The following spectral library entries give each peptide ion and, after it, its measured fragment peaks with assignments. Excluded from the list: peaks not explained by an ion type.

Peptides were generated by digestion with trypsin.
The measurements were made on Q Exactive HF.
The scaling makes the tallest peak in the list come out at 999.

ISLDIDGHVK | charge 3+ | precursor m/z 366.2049
129.102;289 y1-H2O
130.087;65 y1-NH3
147.113;64 y1
173.129;999 a2
195.087;189 internal-GH
201.123;363 b2
229.119;63 internal-LD
294.154;71 internal-GHV
310.115;264 internal-DGH
316.153;92 internal-SLD
383.239;67 y3
409.183;81 internal-DGHV
440.260;132 y4
555.291;130 y5
668.373;87 y6
783.393;272 y7
How sure: 99%